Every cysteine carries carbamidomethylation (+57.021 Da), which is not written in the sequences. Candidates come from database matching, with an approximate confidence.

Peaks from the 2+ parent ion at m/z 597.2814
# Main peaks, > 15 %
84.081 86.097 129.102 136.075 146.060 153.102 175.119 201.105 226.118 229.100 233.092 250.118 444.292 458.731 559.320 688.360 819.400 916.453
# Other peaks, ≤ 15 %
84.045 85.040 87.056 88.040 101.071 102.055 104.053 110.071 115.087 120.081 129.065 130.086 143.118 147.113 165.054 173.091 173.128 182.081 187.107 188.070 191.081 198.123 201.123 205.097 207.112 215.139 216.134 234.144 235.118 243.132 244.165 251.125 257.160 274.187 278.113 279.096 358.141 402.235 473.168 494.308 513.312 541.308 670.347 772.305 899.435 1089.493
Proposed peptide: NYPMEN(deam)GIVR
Assignment confidence: 99%
PTMs: deamidation on N6 | Protein: Actin-related protein 2 (ACTR2, P61160) | Position in protein: 71-80 | Stretches of unproven order: N1-Y2, G7-I8
Fragment matches:
ion	m/z
imm. E-H2O	84.045
imm. L/I	86.097
a1	87.056
imm. E	102.055
imm. M	104.053
imm. Y	136.075
y1	175.119
int(PM-CO)	201.105
int(PM)	229.100
a2	250.118
y2-NH3	257.160
y2	274.187
b2	278.113
b3-NH3	358.141
y4	444.292
y8²⁺	458.731
int(PMEN(deam))	473.168
y5	559.320
y6-H2O	670.347
y6	688.360
y7	819.400
y8	916.453

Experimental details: This sample is of Homo sapiens origin. The sample: clinical group: rheumatoid arthritis; material: CD14+ monocytes; treatment: tocilizumab; time: 4 months; method: LC-MS/MS Q Exactive. These are HCD spectra.